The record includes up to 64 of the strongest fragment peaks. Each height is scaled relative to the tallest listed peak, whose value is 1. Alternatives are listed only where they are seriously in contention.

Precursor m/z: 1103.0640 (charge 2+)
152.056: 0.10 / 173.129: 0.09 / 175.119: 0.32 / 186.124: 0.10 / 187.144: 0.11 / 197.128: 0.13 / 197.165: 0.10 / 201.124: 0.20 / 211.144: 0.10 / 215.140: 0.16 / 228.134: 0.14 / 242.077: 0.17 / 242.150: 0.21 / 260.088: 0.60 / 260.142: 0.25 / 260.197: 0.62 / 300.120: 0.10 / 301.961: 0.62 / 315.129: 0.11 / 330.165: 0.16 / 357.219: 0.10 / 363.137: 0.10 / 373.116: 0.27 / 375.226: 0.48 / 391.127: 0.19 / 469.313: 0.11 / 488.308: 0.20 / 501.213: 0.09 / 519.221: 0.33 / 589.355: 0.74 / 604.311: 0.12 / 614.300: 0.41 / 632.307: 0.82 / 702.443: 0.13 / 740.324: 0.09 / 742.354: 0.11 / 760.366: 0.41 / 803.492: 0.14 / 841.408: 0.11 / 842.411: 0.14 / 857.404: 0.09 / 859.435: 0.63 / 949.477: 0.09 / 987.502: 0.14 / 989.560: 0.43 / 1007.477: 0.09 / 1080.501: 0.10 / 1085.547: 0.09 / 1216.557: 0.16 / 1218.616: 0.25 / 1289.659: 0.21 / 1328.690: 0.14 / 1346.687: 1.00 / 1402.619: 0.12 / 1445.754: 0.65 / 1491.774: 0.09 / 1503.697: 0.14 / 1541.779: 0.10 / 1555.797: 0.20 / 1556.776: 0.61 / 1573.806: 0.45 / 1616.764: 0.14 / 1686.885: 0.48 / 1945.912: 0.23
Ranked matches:
1. DGSMKIQVGANDGETITIDLK (confidence 99%)
PTMs: none
Theoretical neutral mass: 2204.0995 Da
Bonds covered: 15 of 20
Residues whose order the peaks leave open: D1-S3, N11-D12, G13-E14, L20-K21
Identified fragments: int TI-CO = 187.144, int TI-H2O = 197.128, int TI = 215.140, int QV = 228.134, b3-H2O = 242.077, int IQ = 242.150, b3 = 260.088, int MK = 260.142, y2 = 260.197, int TID = 330.165, y3-H2O = 357.219, b4-H2O = 373.116, y3 = 375.226, b4 = 391.127, int KIQV = 469.313, y4 = 488.308, b5-H2O = 501.213, b5 = 519.221, y5 = 589.355, a6 = 604.311, b6-H2O = 614.300, b6 = 632.307, y6 = 702.443, b7-H2O = 742.354, b7 = 760.366, y7 = 803.492, b8-H2O = 841.408, b8-NH3 = 842.411, b8 = 859.435, b10 = 987.502, y9 = 989.560, b12 = 1216.557, y11 = 1218.616, y12 = 1289.659, y13-H2O = 1328.690, y13 = 1346.687, b14 = 1402.619, y14 = 1445.754, b15 = 1503.697, y15-H2O = 1555.797, y15-NH3 = 1556.776, y15 = 1573.806, b16 = 1616.764, y16 = 1686.885, b19 = 1945.912

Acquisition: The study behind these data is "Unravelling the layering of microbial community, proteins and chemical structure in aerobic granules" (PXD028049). Sample details: organism: microbial community (aerobic granular sludge); extract: cation exchange resin layer extraction, protein. Digestion: trypsin. What were the spectra measured on? Q Exactive HF.